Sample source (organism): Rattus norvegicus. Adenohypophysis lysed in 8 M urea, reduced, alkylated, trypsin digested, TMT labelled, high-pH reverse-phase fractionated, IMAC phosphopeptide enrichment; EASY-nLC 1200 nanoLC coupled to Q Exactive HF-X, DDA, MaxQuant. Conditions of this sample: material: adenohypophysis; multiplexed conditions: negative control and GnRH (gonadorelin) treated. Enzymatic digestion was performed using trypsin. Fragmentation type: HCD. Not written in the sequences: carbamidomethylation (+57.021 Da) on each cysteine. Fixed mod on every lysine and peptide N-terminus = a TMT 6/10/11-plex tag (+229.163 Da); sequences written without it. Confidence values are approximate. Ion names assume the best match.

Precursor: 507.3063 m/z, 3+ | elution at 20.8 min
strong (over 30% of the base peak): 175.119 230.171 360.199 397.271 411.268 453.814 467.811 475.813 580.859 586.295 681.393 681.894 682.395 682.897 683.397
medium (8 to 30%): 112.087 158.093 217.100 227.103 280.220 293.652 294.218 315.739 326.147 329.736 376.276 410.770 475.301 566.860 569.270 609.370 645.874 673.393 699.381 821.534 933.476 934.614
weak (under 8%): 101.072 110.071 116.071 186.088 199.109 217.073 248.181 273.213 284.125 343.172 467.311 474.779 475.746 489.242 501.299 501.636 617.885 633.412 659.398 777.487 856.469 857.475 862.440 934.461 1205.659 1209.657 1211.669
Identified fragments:
* 175.119 = y1
* 586.295 = y4
* 293.652 = y4++
* 699.381 = y5
* 862.440 = y6
* 933.476 = y7
* 294.218 = b1++
* 329.736 = b2++
* 821.534 = b3
* 411.268 = b3++
* 934.614 = b4
* 467.811 = b4++
* 673.393 = b7++
* 158.093 = y1-NH3
* 569.270 = y4-NH3
* 501.299 = prec-H2O+++
* 501.636 = prec-NH3+++
* 112.087 = imm R-NH3
* 230.171 = tag ion
Potential peptides:
  KAYLTYFR (very likely, 95%)
Modifications: only the fixed ones
Formula: C68[13C]8H116N14[15N]2O16
Monoisotopic mass: 1518.8964 Da
Precursor mass error: +0.4 ppm
Explained intensity: 38%
Organism: Rattus norvegicus